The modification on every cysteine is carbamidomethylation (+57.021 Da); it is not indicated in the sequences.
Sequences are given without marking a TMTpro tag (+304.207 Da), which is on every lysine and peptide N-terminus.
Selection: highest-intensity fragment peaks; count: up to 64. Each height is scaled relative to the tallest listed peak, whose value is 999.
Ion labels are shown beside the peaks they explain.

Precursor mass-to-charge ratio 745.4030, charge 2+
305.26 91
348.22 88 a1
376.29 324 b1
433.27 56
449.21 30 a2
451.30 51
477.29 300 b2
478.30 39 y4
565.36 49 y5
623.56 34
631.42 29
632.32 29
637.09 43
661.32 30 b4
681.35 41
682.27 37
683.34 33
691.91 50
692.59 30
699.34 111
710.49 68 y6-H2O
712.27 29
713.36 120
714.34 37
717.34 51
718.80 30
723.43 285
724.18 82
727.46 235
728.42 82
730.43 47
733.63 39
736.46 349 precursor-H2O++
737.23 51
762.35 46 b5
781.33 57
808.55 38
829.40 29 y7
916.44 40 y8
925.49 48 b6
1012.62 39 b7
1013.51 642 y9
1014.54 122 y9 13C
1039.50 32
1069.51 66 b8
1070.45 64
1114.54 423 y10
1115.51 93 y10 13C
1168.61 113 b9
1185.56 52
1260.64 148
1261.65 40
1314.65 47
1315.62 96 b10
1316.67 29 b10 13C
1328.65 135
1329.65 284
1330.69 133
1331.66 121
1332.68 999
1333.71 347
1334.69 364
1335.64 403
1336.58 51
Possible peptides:
1. ATPSTYSGVFR (0.99)
Mass error: +1.1 ppm | Matched intensity: 38% | Backbone bonds with an ion: 10 of 10 | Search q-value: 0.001 | Protein: Protein PRRC2A (PRRC2A, P48634) | Position in protein: 2092-2102 | Taxon: Homo sapiens | Order taken from the database: none

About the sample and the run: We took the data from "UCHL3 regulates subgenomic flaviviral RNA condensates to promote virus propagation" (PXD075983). Species: Homo sapiens. Sample details: strain: HEK293; material: streptavidin pulldown of cell lysate; extract: biotinylated proteins (BASU proximity labelling, streptavidin enrichment); mixed conditions: ZIKV sfRNA-BoxB or control RNA motif, Zika virus or mock infection. The proteins had been digested by trypsin. The fragmentation method was CID, and the measurements were made on Q Exactive HF. Fragment m/z values are accurate only to about 0.5.